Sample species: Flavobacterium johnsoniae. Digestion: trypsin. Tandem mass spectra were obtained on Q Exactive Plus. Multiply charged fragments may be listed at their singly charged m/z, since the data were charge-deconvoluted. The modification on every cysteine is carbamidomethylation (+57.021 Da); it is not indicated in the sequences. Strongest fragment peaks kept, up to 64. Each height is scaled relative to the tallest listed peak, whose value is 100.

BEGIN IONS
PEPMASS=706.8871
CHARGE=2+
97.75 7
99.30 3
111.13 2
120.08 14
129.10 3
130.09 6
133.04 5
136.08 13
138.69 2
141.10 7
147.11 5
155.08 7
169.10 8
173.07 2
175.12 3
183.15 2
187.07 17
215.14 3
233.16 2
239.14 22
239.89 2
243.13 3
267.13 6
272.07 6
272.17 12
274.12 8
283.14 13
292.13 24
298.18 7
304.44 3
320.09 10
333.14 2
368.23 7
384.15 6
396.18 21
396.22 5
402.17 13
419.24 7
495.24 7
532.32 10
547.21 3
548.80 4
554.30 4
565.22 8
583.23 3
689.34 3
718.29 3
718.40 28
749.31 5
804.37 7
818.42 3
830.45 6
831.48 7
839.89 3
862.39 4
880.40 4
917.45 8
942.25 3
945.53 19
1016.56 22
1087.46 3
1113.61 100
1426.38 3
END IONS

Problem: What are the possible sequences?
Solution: {"GEIPANLWLFPR": "confident"}

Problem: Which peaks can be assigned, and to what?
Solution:
175.12,y1
272.17,y2
419.24,y3
532.32,y4
718.40,y5
831.48,y6
945.53,y7
1016.56,y8
1113.61,y9
187.07,b2
548.80,y9-NH3(2+)
141.10,PA-CO internal
169.10,PA internal
215.14,EI-CO internal
243.13,EI internal
283.14,PAN internal
396.22,IPAN internal
120.08,immonium F

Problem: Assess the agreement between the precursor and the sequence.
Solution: The calculated m/z equals 706.8879; accordingly, the error equals -1.1 ppm.

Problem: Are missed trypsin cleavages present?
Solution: No missed sites.

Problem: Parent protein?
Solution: Choloylglycine hydrolase (BKM63_18150, A0A1J7CGW3), residues 48 to 59; the same sequence is also encoded elsewhere (other genes: 1).